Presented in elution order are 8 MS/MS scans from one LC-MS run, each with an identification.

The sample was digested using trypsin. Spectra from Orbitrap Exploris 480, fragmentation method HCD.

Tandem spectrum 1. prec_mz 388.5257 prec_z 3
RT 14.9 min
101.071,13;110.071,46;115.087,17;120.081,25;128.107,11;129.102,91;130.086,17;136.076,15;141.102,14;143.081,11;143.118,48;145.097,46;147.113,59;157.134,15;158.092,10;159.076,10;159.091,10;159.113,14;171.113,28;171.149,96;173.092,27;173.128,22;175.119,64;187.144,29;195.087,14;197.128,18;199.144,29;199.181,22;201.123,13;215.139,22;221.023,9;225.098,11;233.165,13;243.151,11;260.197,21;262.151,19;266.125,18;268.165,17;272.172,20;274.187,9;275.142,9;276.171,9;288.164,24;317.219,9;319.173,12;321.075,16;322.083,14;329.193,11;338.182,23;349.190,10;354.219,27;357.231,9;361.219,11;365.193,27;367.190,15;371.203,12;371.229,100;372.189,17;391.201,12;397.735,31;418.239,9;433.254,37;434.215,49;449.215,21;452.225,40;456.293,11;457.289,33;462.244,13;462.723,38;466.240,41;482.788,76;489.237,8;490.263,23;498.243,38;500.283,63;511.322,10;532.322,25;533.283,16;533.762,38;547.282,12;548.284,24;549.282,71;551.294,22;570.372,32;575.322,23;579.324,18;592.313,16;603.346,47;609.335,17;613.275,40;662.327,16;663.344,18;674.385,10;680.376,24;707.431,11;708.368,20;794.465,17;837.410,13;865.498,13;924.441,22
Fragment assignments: 101.071 [Imm-Q], 110.071 [Imm-H], 136.076 [Imm-Y], 158.092 [y1-NH3], 175.119 [y1], 195.087 [b2], 266.125 [b3], 338.182 [y2], 365.193 [b4], 367.190 [precursor-CH4SO 3+], 434.215 [b5-H2O], 449.215 [y3-NH3], 452.225 [b5], 466.240 [y3], 533.283 [b6-H2O], 549.282 [y4-CH4SO], 551.294 [b6], 613.275 [y4]
Best match: HGAVSVM[+15.9949]QYR (99%)
Chemical formula: C49H78N16O15S
Order not fixed by the main ion series: H1-G2

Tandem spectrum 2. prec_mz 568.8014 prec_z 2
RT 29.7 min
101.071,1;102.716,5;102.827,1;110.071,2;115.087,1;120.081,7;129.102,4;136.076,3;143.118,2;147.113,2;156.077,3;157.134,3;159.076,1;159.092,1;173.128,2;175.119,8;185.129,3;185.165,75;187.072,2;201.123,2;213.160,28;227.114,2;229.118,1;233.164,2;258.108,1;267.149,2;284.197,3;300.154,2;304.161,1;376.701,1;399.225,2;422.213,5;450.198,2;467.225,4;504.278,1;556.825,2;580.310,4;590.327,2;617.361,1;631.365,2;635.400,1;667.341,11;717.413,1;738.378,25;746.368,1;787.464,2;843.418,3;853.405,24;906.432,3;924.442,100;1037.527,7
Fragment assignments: 136.076 [Imm-Y], 157.134 [internal IA-CO], 159.076 [internal AS], 173.128 [internal SL-CO], 175.119 [y1], 185.129 [internal IA], 185.165 [a2], 187.072 [internal AD], 201.123 [internal SL], 213.160 [b2], 258.108 [internal ADA], 284.197 [b3], 300.154 [internal IAD], 304.161 [y2], 399.225 [b4], 450.198 [y3-NH3], 467.225 [y3], 580.310 [y4], 667.341 [y5], 738.378 [y6], 853.405 [y7], 906.432 [y8-H2O], 924.442 [y8], 1037.527 [y9]
Best match: VIADASLYER (99%)
Chemical formula: C50H81N13O17
Order not fixed by the main ion series: none

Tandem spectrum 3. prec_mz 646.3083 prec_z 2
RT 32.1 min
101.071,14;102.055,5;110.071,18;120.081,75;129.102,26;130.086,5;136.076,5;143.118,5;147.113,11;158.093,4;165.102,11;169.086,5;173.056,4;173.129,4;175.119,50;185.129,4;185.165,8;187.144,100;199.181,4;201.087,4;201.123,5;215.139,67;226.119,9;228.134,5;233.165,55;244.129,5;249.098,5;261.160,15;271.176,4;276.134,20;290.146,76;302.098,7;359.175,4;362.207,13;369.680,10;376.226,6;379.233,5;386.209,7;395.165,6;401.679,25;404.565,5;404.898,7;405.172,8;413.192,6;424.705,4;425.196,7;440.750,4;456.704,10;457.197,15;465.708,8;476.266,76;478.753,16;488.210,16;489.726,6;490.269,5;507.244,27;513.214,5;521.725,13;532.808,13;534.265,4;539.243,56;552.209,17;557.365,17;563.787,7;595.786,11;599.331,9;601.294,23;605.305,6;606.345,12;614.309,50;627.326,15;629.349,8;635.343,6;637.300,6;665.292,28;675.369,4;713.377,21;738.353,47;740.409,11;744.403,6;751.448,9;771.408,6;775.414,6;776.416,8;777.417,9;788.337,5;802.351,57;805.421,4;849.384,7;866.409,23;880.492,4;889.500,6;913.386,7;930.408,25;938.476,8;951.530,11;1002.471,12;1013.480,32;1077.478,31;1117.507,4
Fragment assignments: 101.071 [Imm-Q], 110.071 [Imm-H], 120.081 [Imm-F], 158.093 [y1-NH3], 175.119 [y1], 187.144 [a2], 215.139 [b2], 233.165 [internal LF-CO], 261.160 [internal LF], 276.134 [internal FQ], 290.146 [y2], 362.207 [b3], 369.680 [y6-CH4SO 2+], 401.679 [y6 2+], 405.172 [y3], 413.192 [internal FQH], 456.704 [y7-H2O 2+], 457.197 [y7-NH3 2+], 465.708 [y7 2+], 488.210 [y4-CH4SO], 490.269 [b4], 507.244 [y8-CH4SO 2+], 513.214 [internal HLM[+15.9949]D], 539.243 [y8 2+], 552.209 [y4], 563.787 [y9-CH4SO 2+], 595.786 [y9 2+], 599.331 [a5], 601.294 [y5-CH4SO], 614.309 [precursor-CH4SO 2+], 627.326 [b5], 637.300 [precursor-H2O 2+], 665.292 [y5], 738.353 [y6-CH4SO], 740.409 [b6], 802.351 [y6], 866.409 [y7-CH4SO], 913.386 [y7-NH3], 930.408 [y7], 938.476 [b8-CH4SO], 1002.471 [b8], 1013.480 [y8-CH4SO], 1077.478 [y8], 1117.507 [b9]
Best match: TLFQHLM[+15.9949]DDR (99%)
Chemical formula: C55H86N16O18S
Order not fixed by the main ion series: none

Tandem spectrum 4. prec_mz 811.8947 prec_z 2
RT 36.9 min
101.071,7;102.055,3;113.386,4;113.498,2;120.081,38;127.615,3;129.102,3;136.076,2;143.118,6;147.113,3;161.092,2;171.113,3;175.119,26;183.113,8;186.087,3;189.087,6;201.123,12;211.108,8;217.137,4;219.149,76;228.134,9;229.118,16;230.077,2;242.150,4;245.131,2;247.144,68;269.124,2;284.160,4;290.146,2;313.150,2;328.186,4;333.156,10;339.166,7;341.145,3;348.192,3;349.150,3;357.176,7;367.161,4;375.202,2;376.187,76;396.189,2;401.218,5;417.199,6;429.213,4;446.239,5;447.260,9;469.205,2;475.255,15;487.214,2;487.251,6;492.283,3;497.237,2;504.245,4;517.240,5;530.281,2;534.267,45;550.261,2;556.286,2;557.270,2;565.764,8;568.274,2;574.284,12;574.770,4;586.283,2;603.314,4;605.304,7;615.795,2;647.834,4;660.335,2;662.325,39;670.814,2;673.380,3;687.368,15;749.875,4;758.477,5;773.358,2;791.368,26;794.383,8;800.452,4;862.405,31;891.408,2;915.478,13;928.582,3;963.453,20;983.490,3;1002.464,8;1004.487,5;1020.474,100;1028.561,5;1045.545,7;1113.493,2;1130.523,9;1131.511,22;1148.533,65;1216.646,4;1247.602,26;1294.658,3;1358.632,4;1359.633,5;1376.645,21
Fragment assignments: 101.071 [Imm-Q], 102.055 [Imm-E], 120.081 [Imm-F], 175.119 [y1], 186.087 [internal QG], 201.123 [internal VE-CO], 211.108 [internal VE-H2O], 219.149 [a2], 228.134 [internal VQ], 229.118 [internal VE], 247.144 [b2], 290.146 [y2], 328.186 [internal VEV], 339.166 [internal EVQ-H2O], 348.192 [a3], 357.176 [internal EVQ], 376.187 [b3], 396.189 [y7 2+], 447.260 [a4], 475.255 [b4], 517.240 [y4-NH3], 534.267 [y4], 565.764 [y11-H2O 2+], 574.770 [y11 2+], 586.283 [b5-NH3], 603.314 [b5], 605.304 [y5], 615.795 [y12-NH3 2+], 660.335 [b6], 662.325 [y6], 773.358 [y7-H2O], 791.368 [y7], 862.405 [y8], 963.453 [y9], 1002.464 [y10-H2O], 1020.474 [y10], 1130.523 [y11-H2O], 1131.511 [y11-NH3], 1148.533 [y11], 1247.602 [y12], 1358.632 [y13-H2O], 1359.633 [y13-H2O isotope], 1376.645 [y13]
Best match: FVEVQGTAEGAPFDR (99%)
Chemical formula: C72H107N19O24
Order not fixed by the main ion series: F1-V2, P12-F13

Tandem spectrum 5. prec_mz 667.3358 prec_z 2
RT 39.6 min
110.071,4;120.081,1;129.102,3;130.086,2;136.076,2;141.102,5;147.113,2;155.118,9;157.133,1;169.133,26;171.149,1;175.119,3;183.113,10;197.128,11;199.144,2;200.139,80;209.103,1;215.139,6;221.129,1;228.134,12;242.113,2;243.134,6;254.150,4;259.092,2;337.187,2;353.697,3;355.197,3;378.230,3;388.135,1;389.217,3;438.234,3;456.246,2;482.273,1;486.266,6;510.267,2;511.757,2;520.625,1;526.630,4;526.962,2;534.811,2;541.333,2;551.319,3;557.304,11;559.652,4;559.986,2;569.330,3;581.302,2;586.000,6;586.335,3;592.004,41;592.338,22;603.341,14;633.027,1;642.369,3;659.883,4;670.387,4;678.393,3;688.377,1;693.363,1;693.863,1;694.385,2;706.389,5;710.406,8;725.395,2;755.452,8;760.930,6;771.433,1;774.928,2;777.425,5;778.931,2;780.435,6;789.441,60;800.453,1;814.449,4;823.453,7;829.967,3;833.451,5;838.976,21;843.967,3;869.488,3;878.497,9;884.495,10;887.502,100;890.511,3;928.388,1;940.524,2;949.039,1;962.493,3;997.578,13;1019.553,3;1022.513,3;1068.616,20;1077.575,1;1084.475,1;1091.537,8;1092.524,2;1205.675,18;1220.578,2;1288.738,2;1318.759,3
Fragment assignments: 136.076 [Imm-Y], 175.119 [y1], 215.139 [a2], 243.134 [b2], 557.304 [y5], 670.387 [y6], 833.451 [y7], 962.493 [y8], 1091.537 [y9], 1220.578 [y10]
Best match: IEEEYLPGLDR (90%)
Chemical formula: C59H92N14O21
Order not fixed by the main ion series: P7-D10
Probably co-isolated: NIPVGTTIHAIELRPGGGAK, 3+, precursor 667.71. Ions: 147.113 [y1], 228.134 [b2], 389.217 [y5], 486.266 [y6], 642.369 [y7], 755.452 [y8], 884.495 [y9], 997.578 [y10], 1068.616 [y11], 1205.675 [y12], 1318.759 [y13]

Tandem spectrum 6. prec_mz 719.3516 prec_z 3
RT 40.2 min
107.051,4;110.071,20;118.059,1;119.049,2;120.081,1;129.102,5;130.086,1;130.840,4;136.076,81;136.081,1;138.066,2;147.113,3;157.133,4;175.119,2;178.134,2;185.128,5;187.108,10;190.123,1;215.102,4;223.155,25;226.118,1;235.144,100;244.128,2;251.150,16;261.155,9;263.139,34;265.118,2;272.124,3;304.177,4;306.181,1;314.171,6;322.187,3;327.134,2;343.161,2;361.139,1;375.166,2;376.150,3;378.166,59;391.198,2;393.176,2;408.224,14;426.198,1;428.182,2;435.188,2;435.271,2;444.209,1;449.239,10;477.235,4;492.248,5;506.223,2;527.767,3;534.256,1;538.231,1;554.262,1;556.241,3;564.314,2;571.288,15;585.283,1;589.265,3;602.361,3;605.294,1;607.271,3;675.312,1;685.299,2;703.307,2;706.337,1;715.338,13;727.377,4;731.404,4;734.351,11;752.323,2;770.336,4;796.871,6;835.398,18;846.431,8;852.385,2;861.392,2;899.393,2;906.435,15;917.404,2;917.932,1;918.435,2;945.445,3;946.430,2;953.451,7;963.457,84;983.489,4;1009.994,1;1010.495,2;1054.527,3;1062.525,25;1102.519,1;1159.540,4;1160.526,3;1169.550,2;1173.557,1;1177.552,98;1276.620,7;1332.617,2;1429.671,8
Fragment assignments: 110.071 [Imm-H], 136.076 [Imm-Y], 175.119 [y1], 223.155 [a2], 251.150 [b2], 304.177 [b3-H2O], 314.171 [internal AIE], 322.187 [b3], 376.150 [internal PYD], 435.271 [b4], 492.248 [y9 2+], 527.767 [y10 2+], 564.314 [b5], 585.283 [y11 2+], 602.361 [y6], 706.337 [y13-H2O 2+], 715.338 [y13 2+], 727.377 [b6], 731.404 [y7], 796.871 [y14 2+], 846.431 [y8], 852.385 [y15-H2O 2+], 861.392 [y15 2+], 917.932 [y16 2+], 918.435 [y16 2+ isotope], 953.451 [y17 2+], 983.489 [y9], 1009.994 [y18 2+], 1010.495 [y18 2+ isotope], 1054.527 [y10], 1102.519 [b9], 1169.550 [y11], 1173.557 [b10], 1332.617 [y12], 1429.671 [y13]
Best match: HIAIEYPYDAHDEGGLSLR (99%)
Chemical formula: C96H142N26O31
Order not fixed by the main ion series: G14-L18
Probably co-isolated: YVDVGATYYFNK, 2+, precursor 720.35. Ions: 147.113 [y1], 261.155 [y2], 263.139 [b2], 378.166 [b3], 408.224 [y3], 477.235 [b4], 534.256 [b5], 571.288 [y4], 605.294 [b6], 734.351 [y5], 835.398 [y6], 906.435 [y7], 963.457 [y8], 1062.525 [y9], 1177.552 [y10], 1276.620 [y11]

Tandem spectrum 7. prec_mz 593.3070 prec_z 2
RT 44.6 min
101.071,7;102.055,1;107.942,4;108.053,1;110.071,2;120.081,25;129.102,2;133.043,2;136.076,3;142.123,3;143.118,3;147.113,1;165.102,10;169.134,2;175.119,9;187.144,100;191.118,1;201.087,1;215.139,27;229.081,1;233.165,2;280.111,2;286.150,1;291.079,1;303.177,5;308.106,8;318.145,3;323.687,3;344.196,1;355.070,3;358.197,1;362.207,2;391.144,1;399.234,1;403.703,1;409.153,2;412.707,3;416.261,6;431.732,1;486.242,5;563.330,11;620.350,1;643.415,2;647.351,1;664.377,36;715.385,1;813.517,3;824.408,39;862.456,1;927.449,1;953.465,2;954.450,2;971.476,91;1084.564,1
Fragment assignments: 101.071 [Imm-Q], 120.081 [Imm-F], 133.043 [Imm-C(cam)], 175.119 [y1], 187.144 [a2], 215.139 [b2], 280.111 [internal FC[+57.0215]-CO], 286.150 [y2-NH3], 303.177 [y2], 308.106 [internal FC[+57.0215]], 323.687 [y5-H2O 2+], 344.196 [b3-H2O], 362.207 [b3], 391.144 [internal FC[+57.0215]T-H2O], 399.234 [y3-NH3], 403.703 [y6-H2O 2+], 409.153 [internal FC[+57.0215]T], 412.707 [y6 2+], 416.261 [y3], 486.242 [y7 2+], 563.330 [y4], 647.351 [y5-NH3], 664.377 [y5], 824.408 [y6], 953.465 [y7-H2O], 954.450 [y7-NH3], 971.476 [y7], 1084.564 [y8]
Best match: TIFC[+57.0215]TFLQR (99%)
Chemical formula: C54H84N14O14S
Order not fixed by the main ion series: none

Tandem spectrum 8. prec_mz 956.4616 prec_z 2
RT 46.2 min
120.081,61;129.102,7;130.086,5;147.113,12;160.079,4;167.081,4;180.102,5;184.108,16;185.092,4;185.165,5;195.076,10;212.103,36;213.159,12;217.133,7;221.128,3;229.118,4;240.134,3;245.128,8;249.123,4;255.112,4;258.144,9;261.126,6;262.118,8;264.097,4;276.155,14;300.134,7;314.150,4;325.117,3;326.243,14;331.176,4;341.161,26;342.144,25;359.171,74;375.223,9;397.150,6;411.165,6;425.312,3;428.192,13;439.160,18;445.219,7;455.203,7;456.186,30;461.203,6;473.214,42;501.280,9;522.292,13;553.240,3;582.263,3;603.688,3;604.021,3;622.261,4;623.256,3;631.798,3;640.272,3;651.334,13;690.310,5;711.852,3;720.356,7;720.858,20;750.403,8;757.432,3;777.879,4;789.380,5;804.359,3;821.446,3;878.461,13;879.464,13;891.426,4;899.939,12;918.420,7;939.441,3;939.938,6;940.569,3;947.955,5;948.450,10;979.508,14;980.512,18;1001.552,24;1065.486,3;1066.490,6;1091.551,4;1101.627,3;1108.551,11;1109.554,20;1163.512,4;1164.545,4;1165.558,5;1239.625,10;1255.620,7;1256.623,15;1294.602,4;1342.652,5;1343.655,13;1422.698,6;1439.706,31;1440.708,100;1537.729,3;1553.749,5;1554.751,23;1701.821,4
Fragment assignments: 120.081 [Imm-F], 129.102 [y1-H2O], 130.086 [y1-NH3], 147.113 [y1], 167.081 [internal PS-H2O], 184.108 [a2], 185.092 [internal PS], 195.076 [b2-NH3], 212.103 [b2], 217.133 [internal PF-CO], 229.118 [internal VE], 245.128 [internal PF], 258.144 [y2-H2O], 262.118 [internal FN], 276.155 [y2], 331.176 [a3], 341.161 [b3-H2O], 342.144 [b3-NH3], 359.171 [b3], 375.223 [y3], 445.219 [a4], 455.203 [b4-H2O], 456.186 [b4-NH3], 461.203 [internal PSFE], 473.214 [b4], 522.292 [y4], 553.240 [b5-NH3], 640.272 [b6-NH3], 651.334 [y5], 720.356 [y13 2+], 750.403 [y6], 821.446 [y7], 878.461 [y8], 879.464 [y8 isotope], 979.508 [y9], 1108.551 [y10], 1255.620 [y11], 1342.652 [y12], 1439.706 [y13], 1553.749 [y14]
Best match: NPFNPSFETGAVEFVEK (99%)
Chemical formula: C88H126N20O28
Order not fixed by the main ion series: N1-P2